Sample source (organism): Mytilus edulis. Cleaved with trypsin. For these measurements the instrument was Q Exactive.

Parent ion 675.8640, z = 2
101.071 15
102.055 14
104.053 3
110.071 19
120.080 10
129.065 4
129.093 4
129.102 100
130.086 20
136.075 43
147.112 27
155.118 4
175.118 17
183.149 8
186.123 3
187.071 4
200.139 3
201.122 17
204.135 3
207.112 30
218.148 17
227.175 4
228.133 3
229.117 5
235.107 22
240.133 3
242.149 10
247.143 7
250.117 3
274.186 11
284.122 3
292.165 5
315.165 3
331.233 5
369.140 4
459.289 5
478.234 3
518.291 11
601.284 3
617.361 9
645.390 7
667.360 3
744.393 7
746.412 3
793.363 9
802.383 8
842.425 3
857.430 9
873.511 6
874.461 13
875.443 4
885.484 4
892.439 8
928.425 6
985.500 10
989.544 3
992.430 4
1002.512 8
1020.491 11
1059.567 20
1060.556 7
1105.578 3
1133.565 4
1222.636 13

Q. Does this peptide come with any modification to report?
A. No, none.

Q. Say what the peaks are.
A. y(1)-H2O at 129.102, Imm-Y at 136.075, y(1) at 147.112, y(10) at 1059.567, y(1)-NH3 at 130.086, y(2) at 218.148, y(2)-NH3 at 201.122, Imm-Q at 101.071, y(11) at 1222.636, b(9) at 1020.491, b(7) at 793.363, b(8) at 892.439, y(6) at 645.390, y(8) at 873.511, y(4) at 459.289, b(2) at 292.165, y(3) at 331.233, b(10) at 1133.565, int(SVQ) at 315.165, b(4) at 478.234, y(2)-H2O at 200.139, precursor-NH3²⁺ at 667.360

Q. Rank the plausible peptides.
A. {"KYADIDSVQIAK": 0.99}

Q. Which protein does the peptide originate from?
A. TXNDC5 (MEDL_68026, A0A8S3VG93), residues 216 to 227; the same sequence is also encoded elsewhere (other genes: 1).